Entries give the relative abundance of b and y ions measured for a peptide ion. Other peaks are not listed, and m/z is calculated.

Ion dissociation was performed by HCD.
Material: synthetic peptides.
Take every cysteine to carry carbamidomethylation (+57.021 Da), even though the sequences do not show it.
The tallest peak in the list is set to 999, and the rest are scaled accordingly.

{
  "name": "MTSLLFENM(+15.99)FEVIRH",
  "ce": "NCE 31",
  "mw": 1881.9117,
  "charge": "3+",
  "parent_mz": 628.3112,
  "mz": [156.077, 233.095, 312.178, 400.724, 425.262, 524.330, 531.263, 595.785, 653.373, 669.319, 725.861, 782.403, 800.441, 825.919, 876.443, 1061.520, 1190.562, 1337.631],
  "intensity": [999, 300, 460, 110, 310, 410, 80, 120, 629, 390, 230, 100, 679, 270, 70, 130, 150, 110],
  "annotation": ["y1+", "b2+", "y2+", "y6++", "y3+", "y4+", "y8++", "y9++", "y5+", "y10++", "y11++", "y12++", "y6+", "y13++", "y14++", "y8+", "y9+", "y10+"]
}

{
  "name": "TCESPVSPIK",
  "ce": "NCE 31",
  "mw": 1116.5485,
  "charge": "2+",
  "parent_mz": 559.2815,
  "mz": [147.113, 260.197, 262.086, 320.705, 357.250, 391.128, 444.282, 478.160, 508.758, 543.350, 640.403, 674.281, 727.435, 761.313, 856.477, 1016.508],
  "intensity": [110, 30, 599, 40, 370, 140, 260, 60, 150, 30, 579, 20, 689, 10, 999, 80],
  "annotation": ["y1+", "y2+", "b2+", "y6++", "y3+", "b3+", "y4+", "b4+", "y9++", "y5+", "y6+", "b6+", "y7+", "b7+", "y8+", "y9+"]
}

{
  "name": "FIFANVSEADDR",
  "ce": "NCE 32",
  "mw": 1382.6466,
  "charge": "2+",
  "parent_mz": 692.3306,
  "mz": [175.119, 261.160, 290.146, 405.173, 408.228, 476.210, 479.265, 562.254, 593.308, 605.253, 692.285, 791.353, 905.396, 976.433, 1123.501, 1236.585],
  "intensity": [200, 509, 340, 40, 130, 140, 40, 20, 20, 120, 929, 290, 569, 559, 999, 20],
  "annotation": ["y1+", "b2+", "y2+", "y3+", "b3+", "y4+", "b4+", "y10++", "b5+", "y5+", "y6+", "y7+", "y8+", "y9+", "y10+", "y11+"]
}

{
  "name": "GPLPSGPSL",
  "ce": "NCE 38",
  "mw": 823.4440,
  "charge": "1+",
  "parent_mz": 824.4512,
  "mz": [132.102, 155.081, 219.134, 268.166, 316.187, 365.218, 373.208, 460.240, 509.272, 557.293, 670.377],
  "intensity": [10, 899, 180, 140, 999, 30, 509, 210, 40, 989, 40],
  "annotation": ["y1+", "b2+", "y2+", "b3+", "y3+", "b4+", "y4+", "y5+", "b6+", "y6+", "y7+"]
}

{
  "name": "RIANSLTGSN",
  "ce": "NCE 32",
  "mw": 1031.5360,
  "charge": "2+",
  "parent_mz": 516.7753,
  "mz": [133.061, 220.093, 277.114, 341.230, 378.162, 378.722, 455.272, 542.305, 655.389, 756.436, 813.458, 900.490],
  "intensity": [999, 360, 140, 50, 120, 120, 140, 599, 719, 559, 470, 450],
  "annotation": ["y1+", "y2+", "y3+", "b3+", "y4+", "b7++", "b4+", "b5+", "b6+", "b7+", "b8+", "b9+"]
}

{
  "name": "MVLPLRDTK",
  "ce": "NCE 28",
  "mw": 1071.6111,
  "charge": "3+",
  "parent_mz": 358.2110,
  "mz": [147.113, 231.116, 248.160, 365.216, 421.758, 471.293, 519.289, 632.373, 729.425, 842.509],
  "intensity": [140, 140, 519, 719, 250, 40, 30, 150, 999, 30],
  "annotation": ["y1+", "b2+", "y2+", "y6++", "y7++", "y8++", "y4+", "y5+", "y6+", "y7+"]
}

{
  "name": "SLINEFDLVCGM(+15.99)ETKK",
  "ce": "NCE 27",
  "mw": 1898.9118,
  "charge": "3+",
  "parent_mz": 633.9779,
  "mz": [147.113, 201.123, 275.208, 314.207, 376.255, 428.250, 435.196, 484.731, 505.298, 541.273, 557.293, 598.786, 672.320, 709.355, 736.842, 793.863, 819.388, 850.405, 869.386, 968.454, 1081.538, 1196.565, 1343.633],
  "intensity": [30, 529, 10, 70, 20, 10, 40, 20, 10, 40, 20, 70, 220, 70, 230, 979, 80, 999, 220, 100, 40, 50, 30],
  "annotation": ["y1+", "b2+", "y2+", "b3+", "y3+", "b4+", "y7++", "y8++", "y4+", "y9++", "b5+", "y10++", "y11++", "y6+", "y12++", "y13++", "b7+", "y14++", "y7+", "y8+", "y9+", "y10+", "y11+"]
}

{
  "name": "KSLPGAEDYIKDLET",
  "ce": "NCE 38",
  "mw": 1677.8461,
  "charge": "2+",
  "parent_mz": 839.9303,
  "mz": [120.066, 216.134, 249.108, 329.218, 441.234, 537.777, 554.330, 605.314, 659.338, 683.372, 780.401, 798.399, 881.461, 961.463, 1074.547],
  "intensity": [200, 466, 100, 999, 67, 33, 67, 266, 133, 67, 67, 300, 33, 233, 266],
  "annotation": ["y1+", "b2+", "y2+", "b3+", "y7++", "b10++", "b6+", "y5+", "b12++", "b7+", "b14++", "b8+", "y7+", "b9+", "b10+"]
}